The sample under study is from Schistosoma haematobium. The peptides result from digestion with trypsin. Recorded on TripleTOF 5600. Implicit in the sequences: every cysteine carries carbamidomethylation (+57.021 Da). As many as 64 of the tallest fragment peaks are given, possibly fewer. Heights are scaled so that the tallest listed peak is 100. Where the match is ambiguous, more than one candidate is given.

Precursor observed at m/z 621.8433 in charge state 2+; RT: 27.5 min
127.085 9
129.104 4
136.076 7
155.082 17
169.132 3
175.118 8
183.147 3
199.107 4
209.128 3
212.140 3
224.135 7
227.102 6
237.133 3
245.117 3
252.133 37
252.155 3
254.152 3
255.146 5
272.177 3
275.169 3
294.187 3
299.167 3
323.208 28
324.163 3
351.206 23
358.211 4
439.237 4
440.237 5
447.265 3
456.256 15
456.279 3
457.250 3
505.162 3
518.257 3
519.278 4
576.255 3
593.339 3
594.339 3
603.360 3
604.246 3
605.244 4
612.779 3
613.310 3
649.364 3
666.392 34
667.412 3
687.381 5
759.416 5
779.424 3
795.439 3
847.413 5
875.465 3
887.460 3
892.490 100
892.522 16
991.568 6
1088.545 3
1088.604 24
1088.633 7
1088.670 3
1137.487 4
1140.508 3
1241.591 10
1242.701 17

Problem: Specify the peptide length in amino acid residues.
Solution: Length: 12 residues.

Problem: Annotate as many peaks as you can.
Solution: y1 +R (175.12); y2 +P (272.18); y4 +PS (456.26); y6 +PI (666.39); y7 +E (795.44); y8 +P (892.49); y9 +V (991.57); y10 +P (1088.60); y11 2+ +P (593.34); b2 +GP (155.08); b3 +P (252.13); b4 +V (351.21); y2-NH3 (255.15); y4-NH3 (439.24); y6-NH3 (649.36); y8-NH3 (875.47); a2 (127.09); a4 (323.21); internal-PE-CO (199.11); internal-PE (227.10)

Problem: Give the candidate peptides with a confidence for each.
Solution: GPPVPEPIPSPR (99%)